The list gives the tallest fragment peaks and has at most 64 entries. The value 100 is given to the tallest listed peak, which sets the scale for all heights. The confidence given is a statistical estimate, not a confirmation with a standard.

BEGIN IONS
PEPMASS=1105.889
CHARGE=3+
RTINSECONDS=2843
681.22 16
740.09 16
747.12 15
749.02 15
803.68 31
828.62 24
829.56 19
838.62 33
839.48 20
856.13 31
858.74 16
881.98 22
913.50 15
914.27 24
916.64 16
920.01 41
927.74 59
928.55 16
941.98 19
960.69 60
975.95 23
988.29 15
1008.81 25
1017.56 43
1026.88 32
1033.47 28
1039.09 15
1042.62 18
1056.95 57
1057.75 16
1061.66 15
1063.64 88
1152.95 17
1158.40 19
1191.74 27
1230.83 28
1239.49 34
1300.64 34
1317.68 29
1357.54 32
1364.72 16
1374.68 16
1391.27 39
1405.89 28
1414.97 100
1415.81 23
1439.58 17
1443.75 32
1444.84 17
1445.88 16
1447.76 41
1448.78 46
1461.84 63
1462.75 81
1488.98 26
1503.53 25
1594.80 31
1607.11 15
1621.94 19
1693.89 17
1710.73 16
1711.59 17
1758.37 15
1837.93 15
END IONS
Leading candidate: KGHVLFRPTVSQQQSC[Carbamidomethyl]PTC[Carbamidomethyl]STSLLN[Deamidated]GHFK (possible)
Measured neutral mass: 3314.645 Da
Fragment assignments: 1414.97 [b25²⁺], 1063.64 [y28³⁺], 1462.75 [y13], 1461.84 [b13-NH3], 927.74 [b16²⁺], 1017.56 [y9], 1447.76 [y25²⁺], 1391.27 [y24²⁺], 1300.64 [b23²⁺], 1239.49 [y22²⁺], 838.62 [b7], 1026.88 [b18²⁺], 1357.54 [b24²⁺], 1317.68 [y23²⁺], 1405.89 [b25-H2O²⁺], 1230.83 [y22-H2O²⁺], 975.95 [b17²⁺], 839.48 [b7+i], 1693.89 [b15], 740.09 [b13²⁺], 916.64 [y8], 1607.11 [b14], 1837.93 [y16]

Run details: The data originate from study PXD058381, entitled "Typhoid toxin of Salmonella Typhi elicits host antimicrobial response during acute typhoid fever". Sample from Homo sapiens. Plasma proteomics of human participants challenged with wild-type toxigenic or toxin-negative Salmonella Typhi, compared with uninfected baseline samples. The study asks which host proteins are released in response to typhoid toxin during bacteraemia. The sample: material: blood plasma, immunodepleted of 14 abundant proteins. The protease used was trypsin. The spectra come from LTQ Orbitrap Elite, and fragmentation was by CID. Fragment m/z values are accurate only to about 0.5.